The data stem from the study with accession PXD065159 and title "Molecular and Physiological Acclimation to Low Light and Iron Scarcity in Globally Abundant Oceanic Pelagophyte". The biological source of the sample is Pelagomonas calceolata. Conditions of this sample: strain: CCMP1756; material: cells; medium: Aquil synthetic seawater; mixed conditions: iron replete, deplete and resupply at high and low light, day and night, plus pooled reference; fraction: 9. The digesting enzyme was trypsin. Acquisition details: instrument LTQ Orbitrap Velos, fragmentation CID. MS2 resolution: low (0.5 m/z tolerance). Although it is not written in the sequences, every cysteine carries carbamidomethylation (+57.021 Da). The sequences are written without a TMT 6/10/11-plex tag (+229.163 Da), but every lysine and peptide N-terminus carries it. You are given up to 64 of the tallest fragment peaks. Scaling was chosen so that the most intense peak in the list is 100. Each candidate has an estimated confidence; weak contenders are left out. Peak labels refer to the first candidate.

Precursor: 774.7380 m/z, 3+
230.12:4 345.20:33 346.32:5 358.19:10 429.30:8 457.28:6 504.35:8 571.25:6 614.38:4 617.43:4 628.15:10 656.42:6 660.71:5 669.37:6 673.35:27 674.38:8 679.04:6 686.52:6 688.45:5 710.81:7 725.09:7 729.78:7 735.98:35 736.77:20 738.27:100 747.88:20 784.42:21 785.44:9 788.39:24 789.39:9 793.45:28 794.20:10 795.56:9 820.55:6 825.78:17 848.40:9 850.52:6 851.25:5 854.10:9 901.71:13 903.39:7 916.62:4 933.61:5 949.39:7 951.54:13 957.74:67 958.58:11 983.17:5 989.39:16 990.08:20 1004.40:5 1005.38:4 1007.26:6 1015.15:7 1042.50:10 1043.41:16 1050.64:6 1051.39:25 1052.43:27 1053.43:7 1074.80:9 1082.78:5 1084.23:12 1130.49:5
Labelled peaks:
y3	345.20
y6	673.35
y7	788.39
y8	903.39
y9	1004.40
y11^2	738.27
y12^2	795.56
y14^2	933.61
y15^2	983.17
b1	358.19
b2	457.28
b5	848.40
b10^2	825.78
b13^2	989.39
b15^2	1074.80
y6-NH3	656.42
a2	429.30
y6+i	674.38
y7+i	789.39
y9+i	1005.38
Peptide call: QVM[+15.9949]EDKLTDDNVDVAR (prob. 99%)
Mods: oxidation on M3
Formula: C91[13C]8H166N24[15N]2O35S
Calculated monoisotopic mass: 2321.1939 Da
Bond coverage: 10 of 15
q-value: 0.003
Protein match: Proteasome subunit alpha type (PECAL_3P26970, A0A8J2SIG9)
Position in protein: 206-221
Species: Pelagomonas calceolata
Residues the ladder does not order: M3-E4, K6-L7, N11-D13, V14-A15